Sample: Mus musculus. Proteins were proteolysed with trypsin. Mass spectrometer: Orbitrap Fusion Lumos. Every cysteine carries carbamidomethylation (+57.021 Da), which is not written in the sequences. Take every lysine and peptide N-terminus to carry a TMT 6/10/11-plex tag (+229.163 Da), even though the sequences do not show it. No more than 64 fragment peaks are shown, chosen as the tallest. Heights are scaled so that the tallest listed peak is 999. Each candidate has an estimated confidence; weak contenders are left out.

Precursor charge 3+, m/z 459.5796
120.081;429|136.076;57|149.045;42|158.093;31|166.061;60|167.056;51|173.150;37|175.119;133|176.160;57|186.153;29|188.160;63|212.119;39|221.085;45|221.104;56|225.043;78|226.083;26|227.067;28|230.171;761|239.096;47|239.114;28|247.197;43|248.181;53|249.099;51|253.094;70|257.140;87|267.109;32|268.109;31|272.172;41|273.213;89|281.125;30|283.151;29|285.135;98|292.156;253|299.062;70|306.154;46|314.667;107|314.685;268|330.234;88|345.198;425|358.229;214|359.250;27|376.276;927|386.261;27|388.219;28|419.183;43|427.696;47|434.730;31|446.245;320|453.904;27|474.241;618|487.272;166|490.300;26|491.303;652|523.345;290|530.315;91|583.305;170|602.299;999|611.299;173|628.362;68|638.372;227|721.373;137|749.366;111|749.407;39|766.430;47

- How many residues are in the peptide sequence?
  A total of 7 residues.

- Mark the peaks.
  [(376.276, "y1"), (491.303, "y2"), (628.362, "y3"), (314.685, "y3++"), (388.219, "y4++"), (358.229, "b1"), (487.272, "b2"), (602.299, "b3"), (749.366, "b4"), (359.250, "y1-NH3"), (330.234, "a1"), (721.373, "a4"), (453.904, "precursor-NH3+++"), (253.094, "internal HD"), (257.140, "internal FH-CO"), (285.135, "internal FH"), (120.081, "immonium F"), (230.171, "cleaved tag")]

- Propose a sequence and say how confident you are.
  #1 QEDFHDK, 0.99